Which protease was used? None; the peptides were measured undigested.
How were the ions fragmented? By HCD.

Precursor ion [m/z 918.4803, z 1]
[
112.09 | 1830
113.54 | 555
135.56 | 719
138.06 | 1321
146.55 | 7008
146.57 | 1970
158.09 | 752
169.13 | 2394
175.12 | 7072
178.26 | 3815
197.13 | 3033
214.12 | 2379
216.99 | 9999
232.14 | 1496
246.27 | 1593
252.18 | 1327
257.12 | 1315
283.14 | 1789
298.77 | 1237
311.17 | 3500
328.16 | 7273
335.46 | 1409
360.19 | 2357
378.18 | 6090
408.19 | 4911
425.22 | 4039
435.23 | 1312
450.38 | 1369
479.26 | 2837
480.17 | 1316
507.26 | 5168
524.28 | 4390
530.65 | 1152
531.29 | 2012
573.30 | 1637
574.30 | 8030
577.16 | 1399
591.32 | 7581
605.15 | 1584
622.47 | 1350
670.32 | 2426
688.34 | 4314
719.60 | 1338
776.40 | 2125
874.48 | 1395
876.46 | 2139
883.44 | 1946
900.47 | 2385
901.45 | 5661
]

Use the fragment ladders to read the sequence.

A precursor at m/z 918.4803 with charge 1+ means a neutral mass of 917.473 Da.

y-ion ladder, read starting at the C-terminus, from H2O plus a proton (19.018):
y1 175.12: +156.10 = R
y2 232.14: +57.02 = G
y 591.32: +359.18 = unidentified residues
y 776.40: +185.08 = a gap, perhaps A + N, or G + Q
Whole peptide (MH+) minus the last y ion: 142.08 = a mass that would fit A + A

Here is the b series, read from the N-terminus and starting from a proton (1.007):
b 214.12: +213.11 = a gap, perhaps G + R, or N + V
b 328.16: +114.04 = N
b 425.22: +97.06 = P
b 524.28: +99.06 = V
What remains between the final b ion and the whole peptide (MH+, less water)? 376.19 = unidentified residues

The complement of y 776.40 lies 71.03 from b 214.12: A
The complement of y 232.14 lies 163.07 from b 524.28: Y

Reading, N- to C-terminus: [142.08]ANPVYGR (unresolved stretches are given as masses).

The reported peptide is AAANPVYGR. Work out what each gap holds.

AA accounts for the 142.08 gap (calc. 142.074).
Calculated mass 917.472 Da; observed 917.473 Da.

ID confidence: 0.99
Peak annotations: 112.09 immonium R-NH3, 169.13 int(PV-CO), 175.12 y1, 197.13 int(PV), 214.12 b3, 232.14 y2, 257.12 int(AAN), 283.14 int(ANP), 311.17 int(NPV), 328.16 b4, 360.19 int(PVY), 408.19 b5-NH3, 425.22 b5, 507.26 b6-NH3, 524.28 b6, 574.30 y5-NH3, 591.32 y5, 670.32 b7-NH3, 688.34 y6-NH3, 776.40 y7, 900.47 precursor-H2O, 901.45 precursor-NH3